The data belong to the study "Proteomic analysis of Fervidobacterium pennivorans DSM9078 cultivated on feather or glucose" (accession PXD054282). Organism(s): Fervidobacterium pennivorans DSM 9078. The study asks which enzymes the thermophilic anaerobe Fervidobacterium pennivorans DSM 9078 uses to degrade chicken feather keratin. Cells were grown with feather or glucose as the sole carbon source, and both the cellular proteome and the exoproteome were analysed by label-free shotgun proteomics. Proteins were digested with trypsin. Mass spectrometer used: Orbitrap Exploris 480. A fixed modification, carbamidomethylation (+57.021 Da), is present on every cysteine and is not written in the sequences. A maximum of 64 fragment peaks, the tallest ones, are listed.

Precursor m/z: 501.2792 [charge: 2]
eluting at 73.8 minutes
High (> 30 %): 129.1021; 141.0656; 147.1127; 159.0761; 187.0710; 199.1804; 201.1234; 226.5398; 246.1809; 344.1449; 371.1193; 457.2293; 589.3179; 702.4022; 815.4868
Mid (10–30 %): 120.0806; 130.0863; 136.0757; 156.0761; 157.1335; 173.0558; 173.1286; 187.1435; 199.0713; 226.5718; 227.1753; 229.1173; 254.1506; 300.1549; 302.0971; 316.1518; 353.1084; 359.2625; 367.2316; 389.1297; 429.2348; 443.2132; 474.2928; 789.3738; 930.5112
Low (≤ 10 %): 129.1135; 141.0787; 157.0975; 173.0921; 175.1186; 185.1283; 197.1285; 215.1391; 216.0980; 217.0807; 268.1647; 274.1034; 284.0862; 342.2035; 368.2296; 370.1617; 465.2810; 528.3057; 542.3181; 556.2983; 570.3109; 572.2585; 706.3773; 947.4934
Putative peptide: ADLIDDIVK
Confidence: confident
Other possibilities: none found
Elemental formula: C44H76N10O16 | Monoisotopic mass: 1000.5441 Da | Intensity explained: 51% | Backbone bonds with an ion: 8 of 8 | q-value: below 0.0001 | From protein: Beta sliding clamp (Ferpe_1608, H9UDS4) | Location: 73-81 | Protein's organism: Fervidobacterium pennivorans | Measured neutral mass: 1000.544 Da | Termini: one end was not made by the enzyme | Stretches of unproven order: none
Ions assigned:
  129.1021 y1-H2O+
  130.0863 y1-NH3+
  147.1127 y1+
  159.0761 a2+
  187.0710 b2+
  246.1809 y2+
  300.1549 b3+
  342.2035 internal-DLI
  344.1449 internal-IDD
  359.2625 y3+
  443.2132 internal-DDIV
  457.2293 internal-DLID
  474.2928 y4+
  589.3179 y5+
  702.4022 y6+
  815.4868 y7+
  930.5112 y8+